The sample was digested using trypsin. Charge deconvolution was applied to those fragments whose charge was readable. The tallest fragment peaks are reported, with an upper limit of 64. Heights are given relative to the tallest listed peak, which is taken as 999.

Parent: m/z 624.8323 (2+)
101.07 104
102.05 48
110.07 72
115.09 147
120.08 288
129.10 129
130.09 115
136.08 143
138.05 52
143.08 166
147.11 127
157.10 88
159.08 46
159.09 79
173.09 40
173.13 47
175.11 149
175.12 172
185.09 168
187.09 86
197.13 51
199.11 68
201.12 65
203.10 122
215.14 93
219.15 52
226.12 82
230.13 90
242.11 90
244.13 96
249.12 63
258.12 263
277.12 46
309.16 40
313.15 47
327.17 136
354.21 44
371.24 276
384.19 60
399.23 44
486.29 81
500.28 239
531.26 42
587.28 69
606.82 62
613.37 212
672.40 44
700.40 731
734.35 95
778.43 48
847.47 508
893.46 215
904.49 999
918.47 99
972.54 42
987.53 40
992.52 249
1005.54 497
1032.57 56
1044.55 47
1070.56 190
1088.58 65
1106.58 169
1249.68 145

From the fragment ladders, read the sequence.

Given a precursor m/z of 624.8323 and a charge of 2+, the neutral mass equals 1247.650 Da.

Starting from water plus a proton (19.018), the y series reads from the C-terminus:
y1 175.12: +156.10 = R
y3 371.24: +196.12 = a mass that would fit P + V
y4 500.28: +129.04 = E
y5 613.37: +113.09 = L/I
y6 700.40: +87.03 = S
y7 847.47: +147.07 = F
y8 904.49: +57.02 = G
y9 1005.54: +101.05 = T
y10 1106.58: +101.04 = T
Remaining mass between the last y ion and MH+: 142.08 = a gap consistent with A + A

b ladder, starting at 1.007 for a proton, read from the N-terminus:
b2 143.08: +142.07 = a gap consistent with A + A
b3 244.13: +101.05 = T

These singly charged ions give only part of the sequence: <gap 142.07>TTGFSLE<gap 196.12>R. Read L as L or I.

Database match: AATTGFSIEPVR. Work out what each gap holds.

142.07 Da is AA, whose residues add up to 142.074.
196.12 Da is PV, whose residues add up to 196.121.
Total: 1247.651 Da calculated, 1247.650 Da from the precursor.

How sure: very high, 99%
Ion assignments:
  102.05 E immonium
  115.09 a2
  120.08 F immonium
  143.08 b2
  159.08 internal TG
  173.09 internal AT
  173.13 internal SI-CO
  175.11 internal TT-CO
  175.12 y1
  185.09 internal TT-H2O
  197.13 internal PV
  201.12 internal SI
  203.10 internal TT
  226.12 b3-H2O
  244.13 b3
  327.17 b4-H2O
  354.21 y3-NH3
  371.24 y3
  384.19 b5-H2O
  500.28 y4
  531.26 b6-H2O
  613.37 y5
  700.40 y6
  847.47 y7
  904.49 y8
  987.53 y9-H2O
  1005.54 y9
  1088.58 y10-H2O
  1106.58 y10